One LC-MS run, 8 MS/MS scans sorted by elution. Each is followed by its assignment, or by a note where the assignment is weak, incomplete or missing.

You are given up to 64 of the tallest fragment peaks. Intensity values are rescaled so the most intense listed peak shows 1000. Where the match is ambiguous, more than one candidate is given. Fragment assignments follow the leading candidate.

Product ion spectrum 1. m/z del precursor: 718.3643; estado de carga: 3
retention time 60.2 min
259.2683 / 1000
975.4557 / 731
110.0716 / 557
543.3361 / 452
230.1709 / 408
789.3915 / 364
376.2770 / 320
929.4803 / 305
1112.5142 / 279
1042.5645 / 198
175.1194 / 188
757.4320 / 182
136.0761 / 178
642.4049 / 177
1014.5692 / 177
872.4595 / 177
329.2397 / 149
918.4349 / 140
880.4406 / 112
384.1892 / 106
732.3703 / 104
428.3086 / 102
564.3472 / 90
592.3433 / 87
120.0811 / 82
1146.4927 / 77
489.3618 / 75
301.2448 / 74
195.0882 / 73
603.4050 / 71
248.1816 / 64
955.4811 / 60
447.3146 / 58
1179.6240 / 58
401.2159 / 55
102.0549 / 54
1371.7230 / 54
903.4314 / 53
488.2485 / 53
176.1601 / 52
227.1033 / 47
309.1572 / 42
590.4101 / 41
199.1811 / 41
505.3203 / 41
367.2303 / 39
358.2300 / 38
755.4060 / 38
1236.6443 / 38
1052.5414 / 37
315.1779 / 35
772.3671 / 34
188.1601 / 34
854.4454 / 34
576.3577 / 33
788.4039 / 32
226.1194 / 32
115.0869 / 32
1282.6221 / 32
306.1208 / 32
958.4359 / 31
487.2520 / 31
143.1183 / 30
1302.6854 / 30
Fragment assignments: 175.1194 y(1) +R; 401.2159 y(3) +PE; 488.2485 y(4) +S; 732.3703 y(6) +PF; 789.3915 y(7) +G; 918.4349 y(8) +E; 975.4557 y(9) +G; 1112.5142 y(10) +H; 1282.6221 y(12) +GL; 329.2397 b(1) +[TMT6plex]-V; 428.3086 b(2) +V; 543.3361 b(3) +D; 642.4049 b(4) +V; 757.4320 b(5) +N[Deamidated]; 384.1892 y(3)-17; 309.1572 y(5)-18(2+); 772.3671 y(7)-17; 958.4359 y(9)-17; 854.4454 b(6)-17; 301.2448 a(1); 195.0882 int. HG; 227.1033 int. PE; 102.0549 immonium E; 110.0716 immonium H; 120.0811 immonium F; 230.1709 intact tag
Hits:
- [TMT6plex]-VVDVN[Deamidated]NGLHGEGPFSPER (prob. 0.80)
- [TMT6plex]-VVDVNN[Deamidated]GLHGEGPFSPER (prob. 0.10)
Precursor neutral mass: 2152.071 Da

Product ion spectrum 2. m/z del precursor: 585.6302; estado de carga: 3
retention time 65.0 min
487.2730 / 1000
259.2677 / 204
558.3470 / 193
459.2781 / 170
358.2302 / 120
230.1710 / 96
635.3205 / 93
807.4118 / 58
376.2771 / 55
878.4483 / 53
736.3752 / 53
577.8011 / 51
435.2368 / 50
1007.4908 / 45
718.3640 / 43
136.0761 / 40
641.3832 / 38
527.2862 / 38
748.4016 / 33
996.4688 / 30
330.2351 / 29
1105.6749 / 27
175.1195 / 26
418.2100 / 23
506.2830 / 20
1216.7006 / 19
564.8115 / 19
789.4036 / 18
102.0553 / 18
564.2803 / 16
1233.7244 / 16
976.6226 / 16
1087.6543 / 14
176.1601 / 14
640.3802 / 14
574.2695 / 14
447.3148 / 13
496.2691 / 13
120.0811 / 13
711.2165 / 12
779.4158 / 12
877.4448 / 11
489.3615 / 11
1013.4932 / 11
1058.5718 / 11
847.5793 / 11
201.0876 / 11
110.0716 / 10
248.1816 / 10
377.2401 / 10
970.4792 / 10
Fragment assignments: 175.1195 y(1) +R; 435.2368 y(3) +PY; 564.2803 y(4) +E; 748.4016 y(6) +IA; 877.4448 y(7) +E; 377.2401 b(1) +[TMT6plex]-F; 506.2830 b(2) +E; 635.3205 b(3) +E; 736.3752 b(4) +T; 807.4118 b(5) +A; 878.4483 b(6) +A; 1007.4908 b(7) +E; 418.2100 y(3)-17; 718.3640 b(4)-18; 789.4036 b(5)-18; 779.4158 a(5); 102.0553 immonium E; 120.0811 immonium F; 136.0761 immonium Y; 230.1710 intact tag
Hits:
- [TMT6plex]-FEETAAEIAEPYR (prob. 0.99)
Error: -2.2 ppm; Share of listed intensity explained: 25%; Precursor neutral mass: 1753.869 Da; Peptide ends: one end was not made by the enzyme

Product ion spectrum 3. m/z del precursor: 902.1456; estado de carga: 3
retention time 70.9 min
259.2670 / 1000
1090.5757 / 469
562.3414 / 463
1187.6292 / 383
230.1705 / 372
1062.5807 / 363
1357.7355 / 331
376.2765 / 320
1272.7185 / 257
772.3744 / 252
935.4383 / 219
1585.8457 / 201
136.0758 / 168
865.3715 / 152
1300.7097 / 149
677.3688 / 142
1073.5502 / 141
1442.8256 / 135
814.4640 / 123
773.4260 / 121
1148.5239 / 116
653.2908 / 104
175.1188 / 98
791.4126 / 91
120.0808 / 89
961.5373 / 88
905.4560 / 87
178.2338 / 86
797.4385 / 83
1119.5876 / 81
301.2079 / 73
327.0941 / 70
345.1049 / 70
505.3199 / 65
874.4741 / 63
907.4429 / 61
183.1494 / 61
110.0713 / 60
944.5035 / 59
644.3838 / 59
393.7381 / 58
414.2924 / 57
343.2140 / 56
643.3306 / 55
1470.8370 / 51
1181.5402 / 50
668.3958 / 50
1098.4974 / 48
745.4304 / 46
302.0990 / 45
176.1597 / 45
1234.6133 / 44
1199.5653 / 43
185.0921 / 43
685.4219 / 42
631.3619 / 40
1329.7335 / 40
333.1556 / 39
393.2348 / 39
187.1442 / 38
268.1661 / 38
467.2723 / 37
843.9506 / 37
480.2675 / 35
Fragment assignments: 376.2765 y(1) +K[TMT6plex]; 505.3199 y(2) +E; 562.3414 y(3) +G; 677.3688 y(4) +N[Deamidated]; 791.4126 y(5) +N; 905.4560 y(6) +N; 1119.5876 y(8) +TL; 1234.6133 y(9) +N[Deamidated]; 301.2079 b(1) +[TMT6plex]-A; 414.2924 b(2) +I; 685.4219 b(4) +RD; 343.2140 b(4)(2+); 814.4640 b(5) +E; 961.5373 b(6) +F; 1090.5757 b(7) +E; 1187.6292 b(8) +P; 1300.7097 b(9) +I; 1357.7355 b(10) +G; 1585.8457 b(12) +LN[Deamidated]; 843.9506 b(13)(2+) +T; 668.3958 b(4)-17; 797.4385 b(5)-17; 944.5035 b(6)-17; 1073.5502 b(7)-17; 1062.5807 a(7); 1272.7185 a(9); 1329.7335 a(10); 268.1661 int. PIG; 302.0990 int. N[Deamidated]GE; 120.0808 immonium F; 230.1705 intact tag
Hits:
- [TMT6plex]-AIRDEFEPIGLN[Deamidated]TLNNN[Deamidated]GEK[TMT6plex] (prob. 0.99)
Error: +1.1 ppm; Share of listed intensity explained: 58%; Precursor neutral mass: 2703.415 Da

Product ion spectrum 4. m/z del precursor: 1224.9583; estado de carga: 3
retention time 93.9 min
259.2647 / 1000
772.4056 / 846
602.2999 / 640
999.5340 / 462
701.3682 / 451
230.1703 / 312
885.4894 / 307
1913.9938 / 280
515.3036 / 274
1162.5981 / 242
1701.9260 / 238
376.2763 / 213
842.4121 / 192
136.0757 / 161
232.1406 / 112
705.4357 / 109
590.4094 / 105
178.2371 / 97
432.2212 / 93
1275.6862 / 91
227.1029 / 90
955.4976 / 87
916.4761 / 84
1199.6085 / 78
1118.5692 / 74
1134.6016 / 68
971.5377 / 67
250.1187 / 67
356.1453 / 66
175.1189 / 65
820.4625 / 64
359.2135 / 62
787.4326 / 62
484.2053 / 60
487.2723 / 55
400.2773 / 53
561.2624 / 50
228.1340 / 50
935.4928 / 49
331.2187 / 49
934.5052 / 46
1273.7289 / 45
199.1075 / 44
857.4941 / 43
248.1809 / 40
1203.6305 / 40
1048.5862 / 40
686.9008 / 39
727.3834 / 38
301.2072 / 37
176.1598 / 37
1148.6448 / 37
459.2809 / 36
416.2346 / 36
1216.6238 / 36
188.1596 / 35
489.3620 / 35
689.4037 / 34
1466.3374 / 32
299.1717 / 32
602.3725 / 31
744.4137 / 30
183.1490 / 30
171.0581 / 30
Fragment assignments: 175.1189 y(1) +R; 232.1406 y(2) +G; 432.2212 y(4) +AE; 561.2624 y(5) +E; 787.4326 y(7) +LI; 916.4761 y(8) +E; 1273.7289 y(9) +K[TMT6plex]; 686.9008 y(10)(2+) +V; 1701.9260 y(13) +AEE; 1913.9938 y(15) +PD; 359.2135 b(1) +[TMT6plex]-E; 416.2346 b(2) +G; 487.2723 b(3) +A; 602.2999 b(4) +D; 701.3682 b(5) +V; 772.4056 b(6) +A; 885.4894 b(7) +I; 999.5340 b(8) +N; 1162.5981 b(9) +Y; 1275.6862 b(10) +L; 331.2187 a(1); 459.2809 a(3); 744.4137 a(6); 857.4941 a(7); 971.5377 a(8); 1134.6016 a(9); 199.1075 int. PE-28; 227.1029 int. PE; 228.1340 int. IN; 299.1717 int. AIN; 356.1453 int. PEE; 484.2053 int. PEEQ; 136.0757 immonium Y; 230.1703 intact tag
Hits:
- [TMT6plex]-EGADVAINYLPEEQPDAEEVK[TMT6plex]ELIEAEGR via the M+1 peak (prob. 0.70)
- [TMT6plex]-EGADVAINYLPEEQ[Deamidated]PDAEEVK[TMT6plex]ELIEAEGR (prob. 0.30)
Deamidation and a 13C precursor both add about 1 Da.
Precursor neutral mass: 3671.853 Da (M+1 peak)

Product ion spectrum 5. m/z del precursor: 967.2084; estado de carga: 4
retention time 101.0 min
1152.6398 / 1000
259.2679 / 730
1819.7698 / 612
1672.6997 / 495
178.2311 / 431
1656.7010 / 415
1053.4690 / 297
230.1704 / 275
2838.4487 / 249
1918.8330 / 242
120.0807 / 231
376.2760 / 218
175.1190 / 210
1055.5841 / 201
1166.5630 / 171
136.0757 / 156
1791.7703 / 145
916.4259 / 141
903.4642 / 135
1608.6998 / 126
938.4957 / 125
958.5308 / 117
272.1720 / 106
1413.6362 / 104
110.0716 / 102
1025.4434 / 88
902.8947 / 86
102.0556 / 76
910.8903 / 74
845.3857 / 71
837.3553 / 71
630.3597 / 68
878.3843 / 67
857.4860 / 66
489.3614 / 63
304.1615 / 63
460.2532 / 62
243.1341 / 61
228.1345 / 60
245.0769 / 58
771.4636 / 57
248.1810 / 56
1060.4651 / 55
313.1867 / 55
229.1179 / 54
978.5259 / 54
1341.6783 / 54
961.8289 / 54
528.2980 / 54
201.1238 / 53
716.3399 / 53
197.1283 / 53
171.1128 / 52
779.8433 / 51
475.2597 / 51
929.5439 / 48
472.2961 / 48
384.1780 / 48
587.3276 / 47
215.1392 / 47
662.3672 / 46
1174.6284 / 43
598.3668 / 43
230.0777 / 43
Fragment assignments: 175.1190 y(1) +R; 460.2532 y(4) +GID; 630.3597 y(6) +GI; 857.4860 y(9) +GGL; 958.5308 y(10) +T; 1055.5841 y(11) +P; 528.2980 y(11)(2+); 1152.6398 y(12) +P; 716.3399 b(5); 845.3857 b(6) +E; 916.4259 b(7) +A; 1053.4690 b(8) +H; 1166.5630 b(9) +L; 1672.6997 b(13); 1819.7698 b(14) +F; 1918.8330 b(15) +V; 1608.6998 b(13)-64; 1791.7703 a(14); 171.1128 int. GL; 201.1238 int. VE-28; 215.1392 int. LE-28; 228.1345 int. GGL; 229.1179 int. VE; 230.0777 int. ND; 243.1341 int. LE; 245.0769 int. DE; 102.0556 immonium E; 110.0716 immonium H; 120.0807 immonium F; 136.0757 immonium Y; 230.1704 intact tag
Hits:
- [TMT6plex]-EAGNDEAHLM[Oxidation]DEDFVEALEYGMPPTGGLGIGIDR via the M+2 peak (prob. 0.80)
- [TMT6plex]-EAGNDEAHLMDEDFVEALEYGM[Oxidation]PPTGGLGIGIDR via the M+2 peak (prob. 0.05)
The doubt is over which residue is modified.
Precursor neutral mass: 3864.804 Da (M+2 peak)

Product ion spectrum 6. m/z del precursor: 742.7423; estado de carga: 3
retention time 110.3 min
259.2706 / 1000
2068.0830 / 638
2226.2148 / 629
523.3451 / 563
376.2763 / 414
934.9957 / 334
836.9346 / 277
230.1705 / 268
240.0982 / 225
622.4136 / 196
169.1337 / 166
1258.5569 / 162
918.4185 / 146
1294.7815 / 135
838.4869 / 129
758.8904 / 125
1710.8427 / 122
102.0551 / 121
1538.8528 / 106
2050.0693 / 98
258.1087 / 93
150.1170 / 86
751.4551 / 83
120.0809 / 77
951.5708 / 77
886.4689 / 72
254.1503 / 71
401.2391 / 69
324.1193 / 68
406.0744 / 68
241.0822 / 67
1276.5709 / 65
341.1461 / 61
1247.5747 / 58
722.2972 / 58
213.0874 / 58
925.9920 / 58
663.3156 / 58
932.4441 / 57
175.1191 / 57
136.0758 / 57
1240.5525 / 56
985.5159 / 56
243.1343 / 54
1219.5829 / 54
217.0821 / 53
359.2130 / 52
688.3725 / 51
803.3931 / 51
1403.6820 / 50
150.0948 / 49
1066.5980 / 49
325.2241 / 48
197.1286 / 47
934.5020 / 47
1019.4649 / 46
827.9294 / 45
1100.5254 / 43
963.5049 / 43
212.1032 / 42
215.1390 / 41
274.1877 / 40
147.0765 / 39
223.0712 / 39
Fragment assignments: no assignments
Hits: no peptide assigned
Precursor neutral mass: 2225.205 Da

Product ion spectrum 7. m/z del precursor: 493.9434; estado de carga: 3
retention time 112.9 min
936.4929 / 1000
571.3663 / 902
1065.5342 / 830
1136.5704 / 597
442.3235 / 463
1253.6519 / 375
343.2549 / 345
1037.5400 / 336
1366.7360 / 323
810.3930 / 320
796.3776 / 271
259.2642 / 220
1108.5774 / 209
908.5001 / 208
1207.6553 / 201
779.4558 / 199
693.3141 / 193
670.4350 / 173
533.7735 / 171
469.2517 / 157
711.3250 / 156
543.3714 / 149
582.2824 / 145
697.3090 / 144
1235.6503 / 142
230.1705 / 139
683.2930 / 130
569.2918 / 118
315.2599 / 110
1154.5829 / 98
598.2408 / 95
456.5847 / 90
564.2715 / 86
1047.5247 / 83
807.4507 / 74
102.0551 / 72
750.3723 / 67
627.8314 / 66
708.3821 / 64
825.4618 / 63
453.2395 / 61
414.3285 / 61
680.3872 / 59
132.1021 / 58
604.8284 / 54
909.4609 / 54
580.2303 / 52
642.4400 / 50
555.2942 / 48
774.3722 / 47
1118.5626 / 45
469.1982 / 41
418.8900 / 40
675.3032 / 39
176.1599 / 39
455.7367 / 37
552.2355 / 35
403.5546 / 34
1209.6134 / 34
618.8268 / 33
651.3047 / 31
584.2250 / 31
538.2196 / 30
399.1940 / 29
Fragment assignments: 132.1021 y(1) +I; 582.2824 y(5); 711.3250 y(6) +E; 810.3930 y(7) +V; 909.4609 y(8) +V; 343.2549 b(1) +[TMT6plex]-L; 442.3235 b(2) +V; 571.3663 b(3) +E; 670.4350 b(4) +V; 1065.5342 b(7) +VEE[Cation:Ca]; 1136.5704 b(8) +A; 1235.6503 b(9) +V; 564.2715 y(5)-18; 693.3141 y(6)-18; 1047.5247 b(7)-18; 1118.5626 b(8)-18; 315.2599 a(1); 414.3285 a(2); 543.3714 a(3); 642.4400 a(4); 1037.5400 a(7); 1108.5774 a(8); 102.0551 immonium E; 230.1705 intact tag
Hits:
- [TMT6plex]-LVEVVEEAVII with a calcium ion in place of two protons (+37.947 Da); the site is not settled (prob. 0.90)
Precursor neutral mass: 1478.808 Da

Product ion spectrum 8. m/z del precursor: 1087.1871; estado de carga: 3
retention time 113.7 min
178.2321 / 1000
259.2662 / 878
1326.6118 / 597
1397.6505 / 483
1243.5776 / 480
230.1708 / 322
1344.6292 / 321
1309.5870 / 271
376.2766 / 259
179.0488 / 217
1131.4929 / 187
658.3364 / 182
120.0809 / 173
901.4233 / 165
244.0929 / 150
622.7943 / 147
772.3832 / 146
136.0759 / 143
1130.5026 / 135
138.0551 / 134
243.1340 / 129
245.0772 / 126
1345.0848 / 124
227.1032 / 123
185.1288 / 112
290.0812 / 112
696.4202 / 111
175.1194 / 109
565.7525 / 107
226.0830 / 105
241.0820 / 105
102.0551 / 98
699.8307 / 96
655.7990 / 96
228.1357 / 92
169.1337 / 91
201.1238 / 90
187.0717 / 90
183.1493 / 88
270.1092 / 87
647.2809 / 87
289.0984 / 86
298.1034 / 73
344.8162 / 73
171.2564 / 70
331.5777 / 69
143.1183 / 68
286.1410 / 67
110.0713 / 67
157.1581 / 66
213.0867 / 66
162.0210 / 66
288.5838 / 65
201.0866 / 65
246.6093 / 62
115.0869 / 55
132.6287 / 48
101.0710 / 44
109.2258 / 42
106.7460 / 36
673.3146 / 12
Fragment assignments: 179.0488 y(1) +C[Carbamidomethyl]; 658.3364 b(4); 772.3832 b(6) +GG; 901.4233 b(7) +E; 1130.5026 b(9) +DN; 1243.5776 b(10) +I; 1344.6292 b(11) +T; 289.0984 y(2)-18; 290.0812 y(2)-17; 1326.6118 b(11)-18; 1397.6505 b(12)-18; 226.0830 int. GGE-18; 244.0929 int. GGE; 101.0710 immonium Q; 102.0551 immonium E; 230.1708 intact tag
Hits:
- [TMT6plex]-ANQN[Deamidated]GGEDNITAVLLELALQVEEGEDQC[Carbamidomethyl] (prob. 0.75)
- [TMT6plex]-AN[Deamidated]QNGGEDNITAVLLELALQVEEGEDQC[Carbamidomethyl] (prob. 0.10)
- other (prob. 0.15)
The doubt is over which residue is modified.
Precursor neutral mass: 3258.539 Da

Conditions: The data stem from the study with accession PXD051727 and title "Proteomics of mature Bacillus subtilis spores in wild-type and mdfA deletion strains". The sample was sourced from Bacillus subtilis PY79. The sample: strain: PY79; material: mature spores; extract: high pH reversed-phase peptide fraction; fraction: 1. The proteins underwent trypsin digestion. Acquisition was done on Orbitrap Fusion.